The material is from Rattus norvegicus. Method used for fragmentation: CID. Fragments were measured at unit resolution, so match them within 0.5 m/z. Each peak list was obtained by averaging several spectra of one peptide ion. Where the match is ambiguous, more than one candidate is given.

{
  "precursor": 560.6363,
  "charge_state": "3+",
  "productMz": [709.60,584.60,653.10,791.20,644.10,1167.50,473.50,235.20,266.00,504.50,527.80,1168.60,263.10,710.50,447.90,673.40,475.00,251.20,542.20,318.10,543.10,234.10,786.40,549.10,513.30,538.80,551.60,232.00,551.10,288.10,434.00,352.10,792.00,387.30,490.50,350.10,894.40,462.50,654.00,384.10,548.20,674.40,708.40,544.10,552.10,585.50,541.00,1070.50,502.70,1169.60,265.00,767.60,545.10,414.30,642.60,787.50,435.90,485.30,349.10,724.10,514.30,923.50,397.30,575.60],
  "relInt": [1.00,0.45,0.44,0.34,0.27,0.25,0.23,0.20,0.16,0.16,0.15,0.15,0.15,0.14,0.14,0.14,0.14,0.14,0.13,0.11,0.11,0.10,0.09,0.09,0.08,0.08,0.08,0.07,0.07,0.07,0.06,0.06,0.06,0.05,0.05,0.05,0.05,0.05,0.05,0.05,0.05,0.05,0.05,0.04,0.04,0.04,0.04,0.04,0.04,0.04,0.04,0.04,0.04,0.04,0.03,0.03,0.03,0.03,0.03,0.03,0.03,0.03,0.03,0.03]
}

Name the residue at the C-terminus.
Lysine (K).

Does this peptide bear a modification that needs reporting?
No, nothing to report.

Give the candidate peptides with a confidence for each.
1) VYIHPFHLLYYSK | 0.99

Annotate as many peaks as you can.
234.10 -> y2; 235.20 -> a2; 263.10 -> b2; 397.30 -> y3; 447.90 -> b7(2+); 473.50 -> y11(3+); 485.30 -> a4; 504.50 -> b8(2+); 513.30 -> b4; 514.30 -> b4 M+1; 542.20 -> y4-H2O; 584.60 -> y9(2+); 653.10 -> y10(2+); 673.40 -> y5; 674.40 -> y5 M+1; 709.60 -> y11(2+); 767.60 -> b12(2+); 786.40 -> y6; 787.50 -> y6 M+1; 791.20 -> y12(2+); 894.40 -> b7; 923.50 -> y7; 1070.50 -> y8; 1167.50 -> y9; 1168.60 -> y9 M+1

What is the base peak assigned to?
m/z 709.60 corresponds to y11(2+), i.e. the last 11 residues (IHPFHLLYYSK), charge 2+.